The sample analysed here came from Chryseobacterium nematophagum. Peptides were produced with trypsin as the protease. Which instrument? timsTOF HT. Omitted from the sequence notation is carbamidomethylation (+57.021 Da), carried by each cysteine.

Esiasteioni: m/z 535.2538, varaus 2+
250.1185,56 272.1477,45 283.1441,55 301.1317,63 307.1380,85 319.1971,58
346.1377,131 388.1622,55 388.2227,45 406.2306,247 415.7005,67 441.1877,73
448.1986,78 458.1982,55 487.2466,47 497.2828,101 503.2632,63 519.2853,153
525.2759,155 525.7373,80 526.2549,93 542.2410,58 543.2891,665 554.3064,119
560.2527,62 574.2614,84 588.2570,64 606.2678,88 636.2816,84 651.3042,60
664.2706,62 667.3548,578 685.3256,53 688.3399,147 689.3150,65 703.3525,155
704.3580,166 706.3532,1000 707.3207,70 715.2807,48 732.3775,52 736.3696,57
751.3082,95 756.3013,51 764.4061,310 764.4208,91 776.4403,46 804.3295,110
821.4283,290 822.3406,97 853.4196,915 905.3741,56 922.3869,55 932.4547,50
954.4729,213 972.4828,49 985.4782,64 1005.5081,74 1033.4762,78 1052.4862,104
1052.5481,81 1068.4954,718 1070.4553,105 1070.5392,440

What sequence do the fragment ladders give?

With a charge of 2+, the precursor at m/z 535.2538 amounts to 1068.493 Da as a neutral molecule.

y fragments, read from the C-terminus, starting with one water and one proton (19.018):
y(n) 319.1971: +300.1793 = residues left unassigned
y(n) 406.2306: +87.0335 = S
y(n) 543.2891: +137.0585 = H
y(n) 706.3532: +163.0641 = Y
y(n) 853.4196: +147.0664 = F
y(n) 954.4729: +101.0533 = T
From the final y ion to the whole peptide (MH+): 115.03 = D

Take a proton (1.007) as the start and read the b series from the N-terminus:
b(n) 664.2706: +663.2633 = residues left unassigned
b(n) 751.3082: +87.0376 = S
b(n) 822.3406: +71.0324 = A
What remains between the final b ion and the whole peptide (MH+, less water)? 229.15 = a gap that fits K + T (order open)

That gives DTFYHSA(229.15 Da); these steps do not settle the rest.

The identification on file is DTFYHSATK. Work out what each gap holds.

The gap of 229.15 is TK, calculated 229.143.
Its calculated mass is 1068.488 Da, and the precursor gives 1068.493.

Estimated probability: 99%
Assigned peaks:
- y5++, 272.1477
- YH internal, 301.1317
- y3, 319.1971
- b3-H2O, 346.1377
- YHS internal, 388.1622
- y4-H2O, 388.2227
- y4, 406.2306
- FYH internal, 448.1986
- y5-H2O, 525.2759
- y5, 543.2891
- a5, 636.2816
- b5, 664.2706
- y6-H2O, 688.3399
- y6, 706.3532
- b6, 751.3082
- b7-H2O, 804.3295
- b7, 822.3406
- y7, 853.4196
- b8-H2O, 905.3741
- y8, 954.4729